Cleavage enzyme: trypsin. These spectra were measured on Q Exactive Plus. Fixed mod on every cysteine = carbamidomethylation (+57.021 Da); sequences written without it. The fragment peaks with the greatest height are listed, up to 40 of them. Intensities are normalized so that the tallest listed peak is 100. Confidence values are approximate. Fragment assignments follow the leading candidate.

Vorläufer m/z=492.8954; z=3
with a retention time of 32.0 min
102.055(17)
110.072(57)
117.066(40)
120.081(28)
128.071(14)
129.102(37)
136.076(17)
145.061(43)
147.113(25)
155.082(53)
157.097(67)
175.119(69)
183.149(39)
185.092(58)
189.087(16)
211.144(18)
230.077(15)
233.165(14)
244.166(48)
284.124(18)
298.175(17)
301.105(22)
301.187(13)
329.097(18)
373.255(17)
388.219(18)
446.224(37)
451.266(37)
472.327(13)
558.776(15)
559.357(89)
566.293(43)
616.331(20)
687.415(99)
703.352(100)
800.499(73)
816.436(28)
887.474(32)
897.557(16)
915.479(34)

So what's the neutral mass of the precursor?
The calculation (m/z − 1.00728) × 3 returns 1475.664 Da.

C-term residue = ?
Arginine, symbol R.

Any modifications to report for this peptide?
None to report.

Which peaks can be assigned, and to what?
y1 +R	175.119
y3 +YL	451.266
y4 +D	566.293
y5 +H	703.352
y6 +L	816.436
y7 +A	887.474
y9^2 +ND	558.776
b2 +SG	145.061
a2	117.066
immonium E	102.055
immonium H	110.072
immonium Y	136.076

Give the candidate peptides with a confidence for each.
SGSENDALHDYLR
Probability: 99%

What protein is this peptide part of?
C-type lectin domain family 3 member B (CLEC3B, A0A8C0N269), residues 110 to 122.

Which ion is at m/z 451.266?
m/z: 451.266 | Ion: y3 | Description: the last 3 residues (YLR), charge 1+